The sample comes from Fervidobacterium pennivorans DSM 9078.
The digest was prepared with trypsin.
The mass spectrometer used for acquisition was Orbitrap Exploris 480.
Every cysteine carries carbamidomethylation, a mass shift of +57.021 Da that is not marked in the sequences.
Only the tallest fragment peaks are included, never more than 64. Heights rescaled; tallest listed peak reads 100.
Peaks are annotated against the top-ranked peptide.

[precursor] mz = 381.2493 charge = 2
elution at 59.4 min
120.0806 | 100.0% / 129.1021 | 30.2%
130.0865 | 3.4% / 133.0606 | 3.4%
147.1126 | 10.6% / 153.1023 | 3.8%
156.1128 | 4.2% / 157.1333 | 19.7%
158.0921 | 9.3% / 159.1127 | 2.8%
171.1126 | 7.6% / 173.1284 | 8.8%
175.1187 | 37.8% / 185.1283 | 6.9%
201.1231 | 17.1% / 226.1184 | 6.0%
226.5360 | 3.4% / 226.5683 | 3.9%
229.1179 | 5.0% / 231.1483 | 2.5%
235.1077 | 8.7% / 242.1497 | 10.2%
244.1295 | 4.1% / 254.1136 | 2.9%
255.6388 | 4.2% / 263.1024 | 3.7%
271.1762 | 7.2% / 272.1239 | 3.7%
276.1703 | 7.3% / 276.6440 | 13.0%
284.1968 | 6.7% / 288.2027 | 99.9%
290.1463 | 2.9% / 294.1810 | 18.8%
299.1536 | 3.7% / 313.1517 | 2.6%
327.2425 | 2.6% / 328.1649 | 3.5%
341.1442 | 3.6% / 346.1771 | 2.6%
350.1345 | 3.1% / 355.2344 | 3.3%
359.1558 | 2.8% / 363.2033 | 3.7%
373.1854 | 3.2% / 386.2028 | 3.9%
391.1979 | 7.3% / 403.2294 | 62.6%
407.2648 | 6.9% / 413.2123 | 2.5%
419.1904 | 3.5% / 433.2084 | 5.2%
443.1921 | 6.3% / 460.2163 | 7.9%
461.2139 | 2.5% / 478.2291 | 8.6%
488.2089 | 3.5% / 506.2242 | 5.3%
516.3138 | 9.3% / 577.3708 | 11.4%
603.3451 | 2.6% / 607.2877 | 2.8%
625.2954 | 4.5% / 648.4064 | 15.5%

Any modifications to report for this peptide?
The answer is no.

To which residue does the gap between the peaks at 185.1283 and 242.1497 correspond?
Delta = 57.0214; match: glycine (G) (residue mass 57.0215).

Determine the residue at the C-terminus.
Lysine, written K.

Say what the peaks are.
Imm-F = 120.08; y1-18 = 129.10; y1-17 = 130.09; y1 = 147.11; a2 = 157.13; b2 = 185.13; b3 = 242.15; internal GII = 284.20; y2 = 294.18; b4 = 355.23; y3 = 407.26; y5 = 577.37; y6 = 648.41

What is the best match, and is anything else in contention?
LAGIIFK 99%
Probable co-eluting peptide: FKDFSIDLR, 3+, precursor 380.87. Ions: y1 = 175.12; b2 = 276.17; y2 = 288.20; b3 = 391.20; y3 = 403.23; y4 = 516.31; y5 = 603.35; b5 = 625.30